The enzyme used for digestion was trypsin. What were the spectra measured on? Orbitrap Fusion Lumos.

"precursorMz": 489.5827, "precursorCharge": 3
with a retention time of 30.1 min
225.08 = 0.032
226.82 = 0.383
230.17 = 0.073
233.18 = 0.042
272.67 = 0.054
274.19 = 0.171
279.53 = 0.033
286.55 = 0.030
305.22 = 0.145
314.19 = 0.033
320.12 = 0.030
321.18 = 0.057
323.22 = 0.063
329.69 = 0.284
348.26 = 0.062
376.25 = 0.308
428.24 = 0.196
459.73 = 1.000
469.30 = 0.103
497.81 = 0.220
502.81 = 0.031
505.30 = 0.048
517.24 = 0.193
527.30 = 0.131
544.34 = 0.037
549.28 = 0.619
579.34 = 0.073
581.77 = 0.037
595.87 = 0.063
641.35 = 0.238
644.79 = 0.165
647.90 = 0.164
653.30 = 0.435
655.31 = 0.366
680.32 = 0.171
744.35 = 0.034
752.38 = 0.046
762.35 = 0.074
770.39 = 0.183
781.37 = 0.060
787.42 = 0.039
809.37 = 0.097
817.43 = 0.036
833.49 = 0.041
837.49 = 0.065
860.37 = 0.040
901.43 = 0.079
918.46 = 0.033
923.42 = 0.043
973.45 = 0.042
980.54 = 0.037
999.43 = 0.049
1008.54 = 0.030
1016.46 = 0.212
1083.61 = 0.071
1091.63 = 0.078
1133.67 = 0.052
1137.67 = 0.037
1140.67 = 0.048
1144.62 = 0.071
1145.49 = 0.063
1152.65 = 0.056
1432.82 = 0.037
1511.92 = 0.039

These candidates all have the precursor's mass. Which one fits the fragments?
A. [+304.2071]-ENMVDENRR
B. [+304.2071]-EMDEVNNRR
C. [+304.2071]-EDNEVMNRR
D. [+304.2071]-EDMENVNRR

D fits best.

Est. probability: 99%
Fragment matches: y4++ at 272.67; whole tag at 305.22; y2-NH3 at 314.19; y5-NH3++ at 321.18; y5++ at 329.69; y3-NH3 at 428.24; y7++ at 459.73; y8++ at 517.24; y4-NH3 at 527.30; y4 at 544.34; b2 at 549.28; y5-NH3 at 641.35; b3 at 680.32; y6-NH3 at 770.39; y6 at 787.42; b4 at 809.37; y7-NH3 at 901.43; y7 at 918.46; b5 at 923.42; y8-NH3 at 1016.46